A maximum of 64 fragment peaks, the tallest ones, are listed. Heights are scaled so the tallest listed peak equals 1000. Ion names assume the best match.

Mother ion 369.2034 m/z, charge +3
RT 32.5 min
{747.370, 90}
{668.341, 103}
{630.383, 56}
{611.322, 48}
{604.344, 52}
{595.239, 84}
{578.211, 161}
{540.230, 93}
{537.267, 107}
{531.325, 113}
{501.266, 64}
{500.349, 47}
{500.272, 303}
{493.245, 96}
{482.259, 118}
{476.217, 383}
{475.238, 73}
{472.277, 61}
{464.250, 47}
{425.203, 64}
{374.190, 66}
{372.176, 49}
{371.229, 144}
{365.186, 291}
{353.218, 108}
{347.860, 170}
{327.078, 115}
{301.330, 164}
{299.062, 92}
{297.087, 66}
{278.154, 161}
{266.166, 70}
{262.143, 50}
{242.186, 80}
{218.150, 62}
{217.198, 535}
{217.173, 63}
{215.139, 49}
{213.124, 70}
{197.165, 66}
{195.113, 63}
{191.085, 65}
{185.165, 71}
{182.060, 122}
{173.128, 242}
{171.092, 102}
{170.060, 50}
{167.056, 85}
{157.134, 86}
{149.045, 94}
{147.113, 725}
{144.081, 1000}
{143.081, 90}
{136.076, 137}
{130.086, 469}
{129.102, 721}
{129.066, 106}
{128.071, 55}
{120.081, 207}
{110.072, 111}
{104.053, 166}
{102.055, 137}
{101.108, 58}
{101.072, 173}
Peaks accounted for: 101.072 = imm Q, 101.108 = a1, 102.055 = imm E, 104.053 = imm M, 129.102 = y1-18, 130.086 = y1-17, 147.113 = y1, 242.186 = b2, 278.154 = y2, 353.218 = b3-18, 365.186 = y3, 371.229 = b3, 372.176 = int. LEE, 472.277 = a4, 475.238 = y4-18, 476.217 = y4-17, 482.259 = b4-18, 493.245 = y4, 500.272 = b4
Candidate: KLEELQSMK (prob. 99%)
Mods: none
Matched intensity: 44%
Bonds covered: 7 of 8
Precursor neutral mass: 1104.588 Da

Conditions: Sample: Mus musculus. Sample conditions: strain: C57BL/10J; extract: SDS lysate, MED FASP LysC and trypsin digest. The peptides result from digestion with trypsin. Which instrument and fragmentation? Q Exactive HF and HCD.